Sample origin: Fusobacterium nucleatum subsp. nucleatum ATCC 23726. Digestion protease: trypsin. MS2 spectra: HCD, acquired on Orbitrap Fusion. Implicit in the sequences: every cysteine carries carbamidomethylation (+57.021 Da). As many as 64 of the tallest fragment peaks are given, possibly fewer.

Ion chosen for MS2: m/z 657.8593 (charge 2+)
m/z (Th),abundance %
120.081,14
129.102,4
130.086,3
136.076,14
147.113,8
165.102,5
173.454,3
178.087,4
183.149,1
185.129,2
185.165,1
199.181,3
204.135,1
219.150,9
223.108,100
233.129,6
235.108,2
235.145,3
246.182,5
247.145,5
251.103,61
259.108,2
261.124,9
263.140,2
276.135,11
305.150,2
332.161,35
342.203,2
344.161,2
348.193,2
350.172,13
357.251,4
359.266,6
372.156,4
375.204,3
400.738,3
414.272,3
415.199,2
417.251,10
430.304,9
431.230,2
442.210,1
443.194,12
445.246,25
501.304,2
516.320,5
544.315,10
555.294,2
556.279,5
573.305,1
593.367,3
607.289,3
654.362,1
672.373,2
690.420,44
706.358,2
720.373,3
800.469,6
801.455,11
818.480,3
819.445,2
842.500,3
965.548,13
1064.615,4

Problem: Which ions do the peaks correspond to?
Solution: 147.113 is y1+, 246.182 is y2+, 359.266 is y3+, 430.304 is y4+, 593.367 is y5+, 690.420 is y6+, 818.480 is y7+, 965.548 is y8+, 1064.615 is y9+, 251.103 is b2+, 350.172 is b3+, 129.102 is y1-H2O+, 130.086 is y1-NH3+, 801.455 is y7-NH3+, 332.161 is b3-H2O+, 607.289 is b5-H2O+, 223.108 is a2+, 185.129 is internal-AL, 219.150 is internal-VF-CO, 233.129 is internal-PY-CO, 235.108 is internal-YA, 235.145 is internal-YV-CO, 247.145 is internal-VF, 261.124 is internal-PY, 263.140 is internal-YV, 276.135 is internal-FQ, 348.193 is internal-YAL, 375.204 is internal-VFQ, 445.246 is internal-PYAL, 544.315 is internal-PYALV, 120.081 is imm F, 136.076 is imm Y

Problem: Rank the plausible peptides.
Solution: SYVFQPYALVK (0.99)

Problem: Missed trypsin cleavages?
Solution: No.

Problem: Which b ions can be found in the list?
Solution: b2 and b3.